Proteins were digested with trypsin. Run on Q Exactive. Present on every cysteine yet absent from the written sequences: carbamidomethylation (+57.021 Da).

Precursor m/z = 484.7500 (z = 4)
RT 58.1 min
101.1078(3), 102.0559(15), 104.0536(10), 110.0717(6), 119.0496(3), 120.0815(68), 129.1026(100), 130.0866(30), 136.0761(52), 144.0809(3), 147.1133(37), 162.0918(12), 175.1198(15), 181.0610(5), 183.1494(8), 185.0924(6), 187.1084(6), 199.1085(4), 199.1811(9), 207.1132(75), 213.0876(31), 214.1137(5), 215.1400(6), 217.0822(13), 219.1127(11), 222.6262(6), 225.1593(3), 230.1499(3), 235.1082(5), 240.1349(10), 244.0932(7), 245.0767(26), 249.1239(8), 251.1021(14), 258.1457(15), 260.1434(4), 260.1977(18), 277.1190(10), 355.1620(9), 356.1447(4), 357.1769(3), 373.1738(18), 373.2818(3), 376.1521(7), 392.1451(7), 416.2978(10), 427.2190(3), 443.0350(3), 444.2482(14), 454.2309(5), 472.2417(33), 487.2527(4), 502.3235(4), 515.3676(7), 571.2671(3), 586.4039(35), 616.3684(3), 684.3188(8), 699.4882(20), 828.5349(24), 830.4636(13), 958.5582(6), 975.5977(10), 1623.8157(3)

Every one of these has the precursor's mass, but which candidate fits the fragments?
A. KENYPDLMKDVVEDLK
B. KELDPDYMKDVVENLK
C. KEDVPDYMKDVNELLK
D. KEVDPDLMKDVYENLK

C

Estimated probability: 99%
Peak assignments:
147.1133 → y1
260.1977 → y2
373.2818 → y3
502.3235 → y4
616.3684 → y5
830.4636 → y7
958.5582 → y8
258.1457 → b2
373.1738 → b3
472.2417 → b4
684.3188 → b6
129.1026 → y1-H2O
130.0866 → y1-NH3
240.1349 → b2-H2O
355.1620 → b3-H2O
356.1447 → b3-NH3
454.2309 → b4-H2O
101.1078 → a1
230.1499 → a2
444.2482 → a4
357.1769 → internal-NEL
376.1521 → internal-PDY
102.0559 → Imm-E
104.0536 → Imm-M
136.0761 → Imm-Y
Looks chimeric with: SFDEFEIAVLKR (3+, m/z 485.26): y1 175.1198, b2 235.1082, y3 416.2978, y4 515.3676, y5 586.4039, y6 699.4882, y7 828.5349, y8 975.5977